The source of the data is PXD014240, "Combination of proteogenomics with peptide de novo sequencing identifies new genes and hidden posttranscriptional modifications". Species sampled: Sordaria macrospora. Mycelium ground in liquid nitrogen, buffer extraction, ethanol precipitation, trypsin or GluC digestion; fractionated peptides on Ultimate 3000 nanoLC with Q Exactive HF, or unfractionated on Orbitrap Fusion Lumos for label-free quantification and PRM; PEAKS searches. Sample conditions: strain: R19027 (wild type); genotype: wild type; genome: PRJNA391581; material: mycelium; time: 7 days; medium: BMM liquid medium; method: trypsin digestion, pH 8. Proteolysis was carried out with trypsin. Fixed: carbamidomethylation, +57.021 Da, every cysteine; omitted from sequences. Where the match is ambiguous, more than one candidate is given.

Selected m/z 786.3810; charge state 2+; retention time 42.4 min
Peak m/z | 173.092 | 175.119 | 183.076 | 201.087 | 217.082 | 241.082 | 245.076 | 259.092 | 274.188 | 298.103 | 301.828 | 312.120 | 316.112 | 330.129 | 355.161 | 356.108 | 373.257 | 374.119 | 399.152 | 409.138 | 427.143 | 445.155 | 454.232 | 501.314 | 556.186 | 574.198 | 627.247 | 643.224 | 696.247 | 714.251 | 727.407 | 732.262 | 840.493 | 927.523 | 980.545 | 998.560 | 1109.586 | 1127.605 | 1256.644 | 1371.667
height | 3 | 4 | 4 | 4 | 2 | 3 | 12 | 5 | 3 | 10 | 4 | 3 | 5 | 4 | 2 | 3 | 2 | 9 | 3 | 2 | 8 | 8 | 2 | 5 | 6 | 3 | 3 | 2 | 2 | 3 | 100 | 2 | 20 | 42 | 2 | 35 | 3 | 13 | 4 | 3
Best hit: EADEEASLPEQVVR - almost certain, 99%
Formula: C65H106N18O27
Mass error: -0.0 ppm
Matched intensity: 95%
Taxon: Sordaria macrospora
Measured neutral mass: 1570.747 Da
Order taken from the database: E1-A2, P9-E10
Peak assignments:
* 175.119 = y1
* 274.188 = y2
* 373.257 = y3
* 501.314 = y4
* 727.407 = y6
* 840.493 = y7
* 927.523 = y8
* 998.560 = y9
* 1127.605 = y10
* 1256.644 = y11
* 1371.667 = y12
* 201.087 = b2
* 316.112 = b3
* 445.155 = b4
* 574.198 = b5
* 732.262 = b7
* 980.545 = y9-H2O
* 1109.586 = y10-H2O
* 183.076 = b2-H2O
* 298.103 = b3-H2O
* 427.143 = b4-H2O
* 556.186 = b5-H2O
* 714.251 = b7-H2O
* 173.092 = a2
* 217.082 = internal DE-CO
* 241.082 = internal EE-H2O
* 245.076 = internal DE
* 259.092 = internal EE
* 312.120 = internal EEA-H2O
* 330.129 = internal EEA
* 355.161 = internal PEQ
* 356.108 = internal DEE-H2O
* 374.119 = internal DEE
* 454.232 = internal PEQV